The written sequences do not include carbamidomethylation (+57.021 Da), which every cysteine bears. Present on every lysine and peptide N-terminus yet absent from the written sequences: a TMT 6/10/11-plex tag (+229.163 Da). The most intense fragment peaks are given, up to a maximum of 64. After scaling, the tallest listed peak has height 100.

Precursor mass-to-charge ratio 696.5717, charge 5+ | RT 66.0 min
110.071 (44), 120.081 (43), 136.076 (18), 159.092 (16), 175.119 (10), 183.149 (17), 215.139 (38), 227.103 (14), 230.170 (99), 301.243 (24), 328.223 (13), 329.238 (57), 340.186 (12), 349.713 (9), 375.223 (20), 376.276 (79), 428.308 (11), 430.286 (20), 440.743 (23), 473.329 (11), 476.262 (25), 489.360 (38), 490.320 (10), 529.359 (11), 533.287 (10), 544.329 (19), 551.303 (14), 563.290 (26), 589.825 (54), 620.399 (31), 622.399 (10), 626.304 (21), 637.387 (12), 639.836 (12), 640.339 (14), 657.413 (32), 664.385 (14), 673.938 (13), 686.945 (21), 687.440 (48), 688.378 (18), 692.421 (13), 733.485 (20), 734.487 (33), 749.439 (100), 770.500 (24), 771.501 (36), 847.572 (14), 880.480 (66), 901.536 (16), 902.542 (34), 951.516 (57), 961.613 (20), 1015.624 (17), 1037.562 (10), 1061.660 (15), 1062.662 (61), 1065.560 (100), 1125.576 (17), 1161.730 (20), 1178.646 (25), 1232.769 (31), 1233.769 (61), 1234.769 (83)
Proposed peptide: YASICQQNGIVPIVEPEILPDGDHDLK
ID confidence: tentative, 60%
Observed mass: 3477.822 Da
Ion assignments:
376.276 y1 +K
489.360 y2 +L
1125.576 y8
563.290 y8 2+
551.303 b3 +YAS
664.385 b4 +I
533.287 b3-H2O
110.071 imm(H)
136.076 imm(Y)
230.170 cleaved tag

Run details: Derived from Mus musculus. Tissue lysis in RIPA, acetone precipitation, trypsin digestion, TMT11plex labelling, ZIC-HILIC glycopeptide enrichment; Vanquish Neo nanoLC, Orbitrap Exploris 240, DDA stepped HCD. Enzymatic digestion was performed using trypsin. Fragmentation was carried out by HCD, with Orbitrap Exploris 240 as the instrument.